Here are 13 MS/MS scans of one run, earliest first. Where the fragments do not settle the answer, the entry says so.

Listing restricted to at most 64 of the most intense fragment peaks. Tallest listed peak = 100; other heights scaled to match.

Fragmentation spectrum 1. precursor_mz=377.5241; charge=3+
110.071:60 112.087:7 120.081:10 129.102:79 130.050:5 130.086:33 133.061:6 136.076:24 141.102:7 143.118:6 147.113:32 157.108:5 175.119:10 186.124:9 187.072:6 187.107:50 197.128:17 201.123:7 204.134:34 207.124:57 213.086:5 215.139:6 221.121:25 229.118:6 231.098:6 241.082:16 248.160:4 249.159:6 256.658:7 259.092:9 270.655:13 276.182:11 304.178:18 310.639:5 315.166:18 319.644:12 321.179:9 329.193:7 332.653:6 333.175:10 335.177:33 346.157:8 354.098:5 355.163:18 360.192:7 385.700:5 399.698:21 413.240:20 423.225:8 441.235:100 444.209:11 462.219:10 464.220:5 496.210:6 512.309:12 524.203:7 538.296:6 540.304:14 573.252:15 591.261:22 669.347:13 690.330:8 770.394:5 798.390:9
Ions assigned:
  147.113 y1 +K
  204.134 y2 +G
  333.175 y3 +E
  462.219 y4 +E
  591.261 y5 +E
  690.330 y6 +V
  304.178 b2 +RF
  441.235 b3 +H
  221.121 b3(2+)
  540.304 b4 +V
  270.655 b4(2+)
  669.347 b5 +E
  335.177 b5(2+)
  798.390 b6 +E
  399.698 b6(2+)
  464.220 b7(2+) +E
  129.102 y1-18
  130.086 y1-17
  186.124 y2-18
  187.107 y2-17
  315.166 y3-18
  444.209 y4-18
  573.252 y5-18
  423.225 b3-18
  276.182 a2
  413.240 a3
  512.309 a4
  770.394 a6
  187.072 internal EG
  201.123 internal VE-28
  229.118 internal VE
  231.098 internal EE-28
  241.082 internal EE-18
  259.092 internal EE
  110.071 immonium H
  112.087 immonium R-17
  120.081 immonium F
Call: RFHVEEEGK (almost certain)
Modifications: none
Precursor error: -1.0 ppm
Observed mass: 1129.550 Da
Specificity: one end was not made by the enzyme

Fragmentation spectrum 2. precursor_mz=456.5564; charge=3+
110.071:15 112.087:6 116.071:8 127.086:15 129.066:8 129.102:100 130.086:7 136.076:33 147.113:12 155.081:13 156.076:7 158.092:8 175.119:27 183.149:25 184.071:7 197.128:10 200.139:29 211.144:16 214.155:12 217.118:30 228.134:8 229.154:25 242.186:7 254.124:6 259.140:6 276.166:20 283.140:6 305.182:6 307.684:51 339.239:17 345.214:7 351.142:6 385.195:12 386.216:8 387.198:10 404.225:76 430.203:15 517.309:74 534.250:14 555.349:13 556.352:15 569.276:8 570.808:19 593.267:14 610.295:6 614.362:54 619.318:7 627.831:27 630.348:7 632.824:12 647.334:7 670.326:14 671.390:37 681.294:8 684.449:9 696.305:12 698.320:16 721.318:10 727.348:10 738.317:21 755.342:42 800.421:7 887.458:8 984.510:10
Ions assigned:
  147.113 y1 +K
  305.182 y3 +SA
  534.250 y5 +ND
  647.334 y6 +L
  430.203 b3 +(cam)-SRE
  593.267 b4 +Y
  721.318 b5 +Q
  129.102 y1-18
  130.086 y1-17
  200.139 y2-18
  112.087 immonium R-17
  136.076 immonium Y
Call: (cam)-SREYQLNDSAK (less likely); SRE(cam)YQLNDSAK (less likely)
Observed mass: 1366.647 Da

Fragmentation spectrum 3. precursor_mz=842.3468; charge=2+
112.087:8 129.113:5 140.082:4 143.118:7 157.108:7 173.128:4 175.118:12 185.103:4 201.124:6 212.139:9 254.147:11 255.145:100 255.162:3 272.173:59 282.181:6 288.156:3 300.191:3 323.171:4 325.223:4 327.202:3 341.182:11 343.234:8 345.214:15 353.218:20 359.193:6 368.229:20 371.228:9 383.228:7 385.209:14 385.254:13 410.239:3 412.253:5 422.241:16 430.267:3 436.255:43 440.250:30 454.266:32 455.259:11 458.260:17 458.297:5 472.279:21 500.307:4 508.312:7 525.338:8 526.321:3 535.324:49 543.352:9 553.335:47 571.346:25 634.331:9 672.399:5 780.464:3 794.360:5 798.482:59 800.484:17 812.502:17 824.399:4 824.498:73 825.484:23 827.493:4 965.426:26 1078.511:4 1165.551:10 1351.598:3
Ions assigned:
  175.118 y1 +R
  634.331 y5
  794.360 y6 +C(cam)
  965.426 y8 +GN
  1078.511 y9 +I
  1165.551 y10 +S
  1351.598 y12 +GE
  157.108 y1-18
  112.087 immonium R-17
  129.113 immonium R
Call: GC(cam)DGESIGNC(cam)PFSQR (more likely than not)
Observed mass: 1682.679 Da

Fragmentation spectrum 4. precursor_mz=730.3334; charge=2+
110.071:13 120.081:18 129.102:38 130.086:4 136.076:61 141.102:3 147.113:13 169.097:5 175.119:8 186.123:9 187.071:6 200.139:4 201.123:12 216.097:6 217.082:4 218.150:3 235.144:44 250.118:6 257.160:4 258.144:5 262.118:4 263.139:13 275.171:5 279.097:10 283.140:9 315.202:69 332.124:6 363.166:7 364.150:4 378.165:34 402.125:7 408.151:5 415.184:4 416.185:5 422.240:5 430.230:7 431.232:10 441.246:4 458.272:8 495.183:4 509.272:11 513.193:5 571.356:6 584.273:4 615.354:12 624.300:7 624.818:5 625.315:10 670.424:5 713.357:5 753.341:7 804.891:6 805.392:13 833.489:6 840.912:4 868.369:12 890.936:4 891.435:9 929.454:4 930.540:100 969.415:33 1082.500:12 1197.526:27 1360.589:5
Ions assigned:
  147.113 y1 +K
  275.171 y2 +Q
  422.240 y3 +F
  509.272 y4 +S
  624.300 y5 +D
  753.341 y6 +E
  868.369 y7 +D
  969.415 y8 +T
  1082.500 y9 +I
  1197.526 y10 +D
  1360.589 y11 +Y
  263.139 b2 +VY
  378.165 b3 +D
  129.102 y1-18
  130.086 y1-17
  257.160 y2-18
  258.144 y2-17
  235.144 a2
  363.166 internal SFQ
  120.081 immonium F
  136.076 immonium Y
Call: VYDITDEDSFQK (almost certain)
Modifications: none
Precursor error: +0.5 ppm
Observed mass: 1458.652 Da
Specificity: one end was not made by the enzyme

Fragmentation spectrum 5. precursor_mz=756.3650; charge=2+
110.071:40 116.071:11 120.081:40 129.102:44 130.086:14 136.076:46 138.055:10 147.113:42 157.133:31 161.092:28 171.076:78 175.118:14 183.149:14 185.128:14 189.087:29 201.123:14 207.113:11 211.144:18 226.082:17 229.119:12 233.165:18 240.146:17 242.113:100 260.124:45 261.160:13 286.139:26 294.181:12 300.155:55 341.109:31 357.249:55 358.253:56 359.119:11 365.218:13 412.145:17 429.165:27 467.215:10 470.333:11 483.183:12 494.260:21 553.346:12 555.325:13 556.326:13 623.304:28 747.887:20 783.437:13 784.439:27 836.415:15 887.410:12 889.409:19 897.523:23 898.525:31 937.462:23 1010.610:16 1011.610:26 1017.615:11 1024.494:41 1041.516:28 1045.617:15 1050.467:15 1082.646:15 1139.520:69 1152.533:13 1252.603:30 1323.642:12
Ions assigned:
  147.113 y1 +K
  294.181 y2 +F
  365.218 y3 +A
  494.260 y4 +E
  623.304 y5 +E
  836.415 y7 +NV
  937.462 y8 +T
  1024.494 y9 +S
  1139.520 y10 +D
  1252.603 y11 +L
  1323.642 y12 +A
  189.087 b2 +TS
  260.124 b3 +A
  129.102 y1-18
  130.086 y1-17
  171.076 b2-18
  242.113 b3-18
  161.092 a2
  157.133 internal AL-28
  185.128 internal AL
  201.123 internal LD-28
  229.119 internal LD
  300.155 internal ALD
  120.081 immonium F
Call: TSALDSTNVEEAFK (almost certain)
Modifications: none
Precursor error: +0.2 ppm
Observed mass: 1510.715 Da
Specificity: one end was not made by the enzyme

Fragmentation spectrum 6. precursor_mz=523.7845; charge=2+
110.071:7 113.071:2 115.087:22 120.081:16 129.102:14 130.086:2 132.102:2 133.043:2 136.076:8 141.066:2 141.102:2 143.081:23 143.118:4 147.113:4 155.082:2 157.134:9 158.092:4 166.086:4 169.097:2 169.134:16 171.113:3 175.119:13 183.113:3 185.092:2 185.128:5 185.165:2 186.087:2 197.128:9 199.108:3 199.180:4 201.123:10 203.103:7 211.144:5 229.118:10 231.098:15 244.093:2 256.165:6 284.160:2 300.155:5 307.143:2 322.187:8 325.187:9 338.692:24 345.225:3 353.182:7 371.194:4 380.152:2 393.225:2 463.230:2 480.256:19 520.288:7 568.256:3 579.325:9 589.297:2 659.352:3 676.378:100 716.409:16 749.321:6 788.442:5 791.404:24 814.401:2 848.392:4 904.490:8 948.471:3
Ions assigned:
  175.119 y1 +R
  393.225 y3 +FA
  480.256 y4 +S
  579.325 y5 +V
  676.378 y6 +P
  338.692 y6(2+)
  791.404 y7 +D
  904.490 y8 +L
  143.081 b2 +AA
  256.165 b3 +L
  371.194 b4 +D
  158.092 y1-17
  463.230 y4-17
  659.352 y6-17
  353.182 b4-18
  115.087 a2
  157.134 internal AL-28
  169.134 internal PV-28
  185.128 internal AL
  197.128 internal PV
  201.123 internal LD-28
  229.118 internal LD
  284.160 internal PVS
  300.155 internal ALD
  120.081 immonium F
Call: AALDPVSFAR (almost certain)
Modifications: none
Precursor error: -1.1 ppm
Observed mass: 1045.554 Da
Specificity: one end was not made by the enzyme

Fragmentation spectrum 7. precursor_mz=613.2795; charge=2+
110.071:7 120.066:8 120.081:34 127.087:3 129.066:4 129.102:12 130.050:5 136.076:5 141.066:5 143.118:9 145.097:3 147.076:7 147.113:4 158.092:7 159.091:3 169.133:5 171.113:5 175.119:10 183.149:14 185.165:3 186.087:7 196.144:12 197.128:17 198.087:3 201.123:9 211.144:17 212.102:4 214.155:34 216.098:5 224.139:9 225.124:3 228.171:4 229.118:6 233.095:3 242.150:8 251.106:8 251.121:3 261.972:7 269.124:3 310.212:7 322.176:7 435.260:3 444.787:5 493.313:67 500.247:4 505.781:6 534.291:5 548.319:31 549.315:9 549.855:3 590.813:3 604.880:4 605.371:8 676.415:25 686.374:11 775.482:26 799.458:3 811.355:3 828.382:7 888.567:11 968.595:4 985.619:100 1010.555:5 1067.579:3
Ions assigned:
  120.066 y1 +T
  251.106 y2 +M
  186.087 b2 +NA
  500.247 b5 +TNV
  828.382 b8 +EQA
  233.095 y2-18
  269.124 b3-18
  811.355 b8-17
  158.092 a2
  120.081 immonium F
Call: NATNVEQAFMT (highly likely)
Modifications: none
Precursor error: -0.0 ppm
Observed mass: 1224.544 Da
Specificity: one end was not made by the enzyme

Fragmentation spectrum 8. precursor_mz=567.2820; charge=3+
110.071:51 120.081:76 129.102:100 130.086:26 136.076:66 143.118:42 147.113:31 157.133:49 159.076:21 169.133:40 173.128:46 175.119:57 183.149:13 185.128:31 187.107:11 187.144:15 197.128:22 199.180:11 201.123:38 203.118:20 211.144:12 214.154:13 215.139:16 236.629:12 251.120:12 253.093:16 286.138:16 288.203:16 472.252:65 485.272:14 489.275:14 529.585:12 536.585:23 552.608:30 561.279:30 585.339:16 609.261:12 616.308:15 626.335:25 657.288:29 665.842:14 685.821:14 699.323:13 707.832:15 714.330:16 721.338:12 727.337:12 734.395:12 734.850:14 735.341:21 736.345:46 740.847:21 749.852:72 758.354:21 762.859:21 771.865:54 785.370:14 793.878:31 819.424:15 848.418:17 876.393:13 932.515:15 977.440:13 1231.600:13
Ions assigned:
  175.119 y1 +R
  288.203 y2 +L
  707.832 y12(2+)
  758.354 y13(2+) +T
  793.878 y14(2+) +A
  529.585 y14(3+)
  185.128 b2 +IA
  977.440 y8-17
  699.323 y12-17(2+)
  749.852 y13-17(2+)
  785.370 y14-17(2+)
  157.133 a2
  561.279 parent-18(3+)
  136.076 immonium Y
Call: IATSGYLPTQQDVLR with a calcium ion in place of two protons (+37.947 Da) (unlocalised) (less likely)
Observed mass: 1698.824 Da

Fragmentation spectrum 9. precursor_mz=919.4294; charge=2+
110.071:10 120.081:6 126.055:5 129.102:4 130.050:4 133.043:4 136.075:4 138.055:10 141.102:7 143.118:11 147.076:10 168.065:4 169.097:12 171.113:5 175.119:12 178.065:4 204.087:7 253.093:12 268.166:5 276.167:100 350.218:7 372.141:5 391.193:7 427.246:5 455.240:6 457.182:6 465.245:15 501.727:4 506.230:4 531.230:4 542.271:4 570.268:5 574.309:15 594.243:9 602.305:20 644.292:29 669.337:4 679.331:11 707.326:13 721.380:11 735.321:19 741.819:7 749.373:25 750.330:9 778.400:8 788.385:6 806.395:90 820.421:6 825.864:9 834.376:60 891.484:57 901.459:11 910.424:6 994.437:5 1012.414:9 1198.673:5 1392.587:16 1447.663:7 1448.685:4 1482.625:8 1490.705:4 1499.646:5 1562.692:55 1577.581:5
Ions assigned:
  175.119 y1 +R
  276.167 y2 +T
  391.193 y3 +D
  644.292 y9(2+)
  1499.646 y11 +PD
  750.330 y11(2+)
  834.376 y13(2+) +PA
  171.113 b2 +AV
  268.166 b3 +P
  1447.663 b12
  1562.692 b13 +D
  994.437 y7-17
  1482.625 y11-17
  741.819 y11-17(2+)
  825.864 y13-17(2+)
  143.118 a2
  910.424 parent-18(2+)
  141.102 internal PA-28
  169.097 internal PA
  120.081 immonium F
  136.075 immonium Y
Call: AVPAPDFEWYRDDTR (almost certain)
Modifications: none
Precursor error: +0.6 ppm
Observed mass: 1836.844 Da
Specificity: one end was not made by the enzyme

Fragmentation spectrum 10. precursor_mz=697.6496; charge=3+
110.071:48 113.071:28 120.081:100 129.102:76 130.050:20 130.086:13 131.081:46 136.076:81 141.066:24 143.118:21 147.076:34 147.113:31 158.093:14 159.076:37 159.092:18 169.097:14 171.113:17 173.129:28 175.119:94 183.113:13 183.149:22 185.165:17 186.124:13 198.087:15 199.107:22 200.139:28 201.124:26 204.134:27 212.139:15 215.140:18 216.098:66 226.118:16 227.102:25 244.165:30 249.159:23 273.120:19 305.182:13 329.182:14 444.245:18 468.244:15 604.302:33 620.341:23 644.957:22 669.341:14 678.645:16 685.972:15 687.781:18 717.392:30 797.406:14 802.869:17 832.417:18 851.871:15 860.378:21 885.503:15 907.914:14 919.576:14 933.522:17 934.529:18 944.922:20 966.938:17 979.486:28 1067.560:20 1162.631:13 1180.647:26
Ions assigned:
  175.119 y1 +R
  604.302 y5
  717.392 y6 +I
  832.417 y7 +D
  979.486 y8 +F
  860.378 y16(2+)
  966.938 y19(2+) +GGV
  644.957 y19(3+)
  678.645 y20(3+) +T
  159.076 b2 +GT
  216.098 b3 +G
  273.120 b4 +G
  158.093 y1-17
  851.871 y16-17(2+)
  141.066 b2-18
  198.087 b3-18
  131.081 a2
  120.081 immonium F
Call: GTGGVDTAATGSVFDISNLDR with a calcium ion in place of two protons (+37.947 Da) (unlocalised) (about even)
Observed mass: 2089.927 Da

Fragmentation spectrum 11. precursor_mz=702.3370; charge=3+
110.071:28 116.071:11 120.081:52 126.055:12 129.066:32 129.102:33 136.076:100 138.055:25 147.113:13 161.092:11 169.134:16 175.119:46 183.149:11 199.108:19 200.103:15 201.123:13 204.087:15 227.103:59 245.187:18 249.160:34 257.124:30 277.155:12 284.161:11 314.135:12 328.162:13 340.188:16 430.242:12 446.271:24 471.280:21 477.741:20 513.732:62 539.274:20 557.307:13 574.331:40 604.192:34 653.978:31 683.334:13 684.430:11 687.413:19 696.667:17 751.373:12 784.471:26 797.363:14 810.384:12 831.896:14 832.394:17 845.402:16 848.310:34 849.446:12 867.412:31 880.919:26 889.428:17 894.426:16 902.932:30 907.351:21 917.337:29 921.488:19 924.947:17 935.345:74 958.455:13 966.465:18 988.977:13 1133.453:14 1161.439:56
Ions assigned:
  175.119 y1 +R
  751.373 y6
  966.465 y8 +TN
  797.363 y13(2+)
  889.428 y15(2+) +AI
  924.947 y16(2+) +A
  988.977 y17(2+) +Q
  683.334 y18(3+) +A
  129.066 b2 +GA
  257.124 b3 +Q
  328.162 b4 +A
  845.402 y14-17(2+)
  880.919 y15-17(2+)
  696.667 parent-17(3+)
  120.081 immonium F
  136.076 immonium Y
Call: GAQAAIVVYDITNQETFAR + a calcium ion in place of two protons (+37.947 Da) (site open) (about even)
Observed mass: 2103.989 Da

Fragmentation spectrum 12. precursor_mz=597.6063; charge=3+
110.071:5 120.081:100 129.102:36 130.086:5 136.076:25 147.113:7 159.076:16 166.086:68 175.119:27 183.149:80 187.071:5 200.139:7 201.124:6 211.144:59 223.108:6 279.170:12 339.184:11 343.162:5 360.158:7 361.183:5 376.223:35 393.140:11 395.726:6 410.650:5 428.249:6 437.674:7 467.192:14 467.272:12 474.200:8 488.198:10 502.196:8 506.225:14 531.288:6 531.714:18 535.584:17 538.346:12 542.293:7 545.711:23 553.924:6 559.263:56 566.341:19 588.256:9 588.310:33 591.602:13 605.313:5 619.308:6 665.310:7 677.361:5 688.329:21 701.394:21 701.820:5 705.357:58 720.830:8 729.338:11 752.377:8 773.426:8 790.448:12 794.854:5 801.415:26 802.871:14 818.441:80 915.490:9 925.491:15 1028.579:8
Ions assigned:
  175.119 y1 +R
  361.183 y3 +GE
  531.288 y5 +GL
  588.310 y6 +G
  701.394 y7 +L
  665.310 y12(2+)
  729.338 y13(2+) +Q
  802.871 y14(2+) +F
  535.584 y14(3+)
  559.263 y15(3+) +A
  187.071 b2 +DA
  720.830 y13-17(2+)
  159.076 a2
  591.602 parent-18(3+)
  120.081 immonium F
  136.076 immonium Y
Call: DAFQNAYLELGGLGER and a calcium ion in place of two protons (+37.947 Da), position not fixed by the fragments (more likely than not)
Observed mass: 1789.797 Da

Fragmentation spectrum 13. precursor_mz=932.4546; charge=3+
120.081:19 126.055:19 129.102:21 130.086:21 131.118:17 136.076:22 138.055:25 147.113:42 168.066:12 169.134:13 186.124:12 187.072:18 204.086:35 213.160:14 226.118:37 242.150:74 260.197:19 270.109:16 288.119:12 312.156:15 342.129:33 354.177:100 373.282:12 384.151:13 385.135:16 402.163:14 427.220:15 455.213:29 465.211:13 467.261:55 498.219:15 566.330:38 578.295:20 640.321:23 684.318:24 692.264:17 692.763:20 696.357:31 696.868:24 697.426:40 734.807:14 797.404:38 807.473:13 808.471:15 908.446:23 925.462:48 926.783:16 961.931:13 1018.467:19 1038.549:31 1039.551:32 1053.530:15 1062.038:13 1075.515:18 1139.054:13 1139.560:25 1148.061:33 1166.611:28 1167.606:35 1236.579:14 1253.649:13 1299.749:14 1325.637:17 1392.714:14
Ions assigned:
  147.113 y1 +K
  260.197 y2 +L
  373.282 y3 +L
  1299.749 y11
  1062.038 y19(2+)
  1148.061 y21(2+) +GD
  187.072 b2 +DA
  288.119 b3 +T
  402.163 b4 +N
  129.102 y1-18
  130.086 y1-17
  1053.530 y19-17(2+)
  1139.054 y21-18(2+)
  1139.560 y21-17(2+)
  270.109 b3-18
  384.151 b4-18
  385.135 b4-17
  926.783 parent-17(3+)
  120.081 immonium F
Call: DATNVGDEGGFAPNILENKEALELLK and a potassium ion in place of a proton (+37.956 Da), position not fixed by the fragments (about even)
Observed mass: 2794.342 Da

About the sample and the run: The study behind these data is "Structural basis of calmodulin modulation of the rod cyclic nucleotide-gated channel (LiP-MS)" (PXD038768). Organism of origin: Bos taurus. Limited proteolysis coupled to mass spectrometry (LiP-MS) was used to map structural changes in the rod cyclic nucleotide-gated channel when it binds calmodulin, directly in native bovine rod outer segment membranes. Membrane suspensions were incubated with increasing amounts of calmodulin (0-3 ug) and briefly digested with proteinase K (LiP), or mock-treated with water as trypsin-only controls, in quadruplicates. The sample: material: rod outer segment membranes. enzyme=trypsin. Spectra were recorded on Orbitrap Exploris 480 using HCD fragmentation.